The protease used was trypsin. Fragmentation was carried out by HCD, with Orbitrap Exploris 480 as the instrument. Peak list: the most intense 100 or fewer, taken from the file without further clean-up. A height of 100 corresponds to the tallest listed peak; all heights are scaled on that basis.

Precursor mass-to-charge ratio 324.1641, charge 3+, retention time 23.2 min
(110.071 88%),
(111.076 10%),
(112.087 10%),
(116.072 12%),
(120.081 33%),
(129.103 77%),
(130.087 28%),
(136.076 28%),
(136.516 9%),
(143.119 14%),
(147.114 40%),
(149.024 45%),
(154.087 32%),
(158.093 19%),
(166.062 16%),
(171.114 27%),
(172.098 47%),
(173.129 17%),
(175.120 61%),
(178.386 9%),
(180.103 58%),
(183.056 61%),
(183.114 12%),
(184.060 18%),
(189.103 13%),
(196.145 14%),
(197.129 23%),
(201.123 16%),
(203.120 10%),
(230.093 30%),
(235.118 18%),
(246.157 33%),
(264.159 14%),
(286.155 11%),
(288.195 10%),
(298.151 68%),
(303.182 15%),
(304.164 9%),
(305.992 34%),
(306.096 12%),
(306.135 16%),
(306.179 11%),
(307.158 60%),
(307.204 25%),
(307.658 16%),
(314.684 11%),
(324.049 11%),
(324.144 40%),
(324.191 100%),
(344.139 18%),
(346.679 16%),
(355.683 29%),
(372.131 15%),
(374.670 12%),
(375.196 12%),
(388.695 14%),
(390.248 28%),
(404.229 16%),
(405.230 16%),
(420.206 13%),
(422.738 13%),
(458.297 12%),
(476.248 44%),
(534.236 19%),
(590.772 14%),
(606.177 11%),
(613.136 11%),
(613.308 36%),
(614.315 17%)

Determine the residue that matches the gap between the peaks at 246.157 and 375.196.
The interval measures 129.039 and matches glutamate (E), residue mass 129.043.

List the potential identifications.
IM[Oxidation]PHTEAR (secure)

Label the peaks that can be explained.
y1: 175.120
y2: 246.157
y3: 375.196
y4: 476.248
y5: 613.308
y5^2: 307.158
y6^2: 355.683
y1-NH3: 158.093
y5-H2O^2: 298.151
y6-H2O^2: 346.679
b2-CH4SO: 197.129
imm(H): 110.071
imm(R-NH3): 112.087
imm(H)+i: 111.076
y5^2+i: 307.658
y5+i: 614.315

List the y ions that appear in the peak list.
y1, y2, y3, y4, y5 and y6.

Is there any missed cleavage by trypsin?
None were missed.

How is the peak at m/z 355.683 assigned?
m/z 355.683 is y6^2: the last 6 residues (PHTEAR), charge 2+.

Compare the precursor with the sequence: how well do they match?
The m/z should be 324.1640 in theory, so the error is +0.3 ppm.